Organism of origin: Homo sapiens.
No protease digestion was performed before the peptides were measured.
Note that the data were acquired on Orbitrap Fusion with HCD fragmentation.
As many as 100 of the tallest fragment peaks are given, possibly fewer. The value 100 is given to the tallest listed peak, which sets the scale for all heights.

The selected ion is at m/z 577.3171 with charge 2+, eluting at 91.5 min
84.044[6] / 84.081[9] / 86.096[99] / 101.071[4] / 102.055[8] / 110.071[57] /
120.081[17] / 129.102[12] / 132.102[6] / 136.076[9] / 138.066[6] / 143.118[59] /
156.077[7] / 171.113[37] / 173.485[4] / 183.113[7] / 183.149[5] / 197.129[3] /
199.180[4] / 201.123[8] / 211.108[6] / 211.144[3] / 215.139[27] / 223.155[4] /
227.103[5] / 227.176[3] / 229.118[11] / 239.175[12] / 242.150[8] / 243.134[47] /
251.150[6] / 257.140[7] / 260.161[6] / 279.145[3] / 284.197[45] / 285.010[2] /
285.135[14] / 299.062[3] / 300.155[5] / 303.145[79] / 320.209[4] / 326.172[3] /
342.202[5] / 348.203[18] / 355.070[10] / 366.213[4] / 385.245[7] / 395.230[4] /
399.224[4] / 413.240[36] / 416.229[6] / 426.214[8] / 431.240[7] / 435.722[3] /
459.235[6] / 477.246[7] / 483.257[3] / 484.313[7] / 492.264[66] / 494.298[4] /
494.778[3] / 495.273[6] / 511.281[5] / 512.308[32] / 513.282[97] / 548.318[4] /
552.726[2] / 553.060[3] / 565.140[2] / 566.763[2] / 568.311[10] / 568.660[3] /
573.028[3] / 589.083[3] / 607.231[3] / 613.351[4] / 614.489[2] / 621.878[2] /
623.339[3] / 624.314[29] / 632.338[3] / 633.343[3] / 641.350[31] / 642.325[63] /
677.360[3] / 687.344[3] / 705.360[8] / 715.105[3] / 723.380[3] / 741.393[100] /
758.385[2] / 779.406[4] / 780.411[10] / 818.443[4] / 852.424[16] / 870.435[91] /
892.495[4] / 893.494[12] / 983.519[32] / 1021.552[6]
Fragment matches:
y2+ +HF: 303.145
y3+ +L: 416.229
y4+ +P: 513.282
y5+ +E: 642.325
y6+ +V: 741.393
y7+ +E: 870.435
y7++: 435.722
y8+ +L: 983.519
y8++: 492.264
b2+ +GL: 171.113
b3+ +L: 284.197
b4+ +E: 413.240
b5+ +V: 512.308
b6+ +E: 641.350
b9++ +PLH: 494.778
y2-H2O+: 285.135
y4-H2O+: 495.273
y5-H2O+: 624.314
y6-H2O+: 723.380
y7-H2O+: 852.424
y8-H2O++: 483.257
b4-H2O+: 395.230
b5-H2O+: 494.298
b6-H2O+: 623.339
a2+: 143.118
a4+: 385.245
a5+: 484.313
a6+: 613.351
p-H2O++: 568.311
internal PL-CO: 183.149
internal LL-CO: 199.180
internal EV-CO: 201.123
internal EV-H2O: 211.108
internal PL: 211.144
internal LE-CO: 215.139
internal LH-CO: 223.155
internal EP: 227.103
internal LL: 227.176
internal EV: 229.118
internal LE: 243.134
internal LH: 251.150
internal VEP: 326.172
internal LEV: 342.202
internal PLH: 348.203
internal EPLH: 477.246
imm E-H2O: 84.044
imm L/I: 86.096
imm E: 102.055
imm H: 110.071
imm F: 120.081
ID: GLLEVEPLHF
Confidence: 0.99
PTMs: none; Calculated mass: 1152.6179 Da; Precursor mass error: +1.5 ppm; Matched intensity: 83%; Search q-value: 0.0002; Protein: Dual E2 ubiquitin-conjugating enzyme/E3 ubiquitin-protein ligase BIRC6 (BIRC6, Q9NR09); Protein positions: 1559-1568; Species: Homo sapiens; Precursor neutral mass: 1152.620 Da; Order not fixed by the main ion series: G1-L2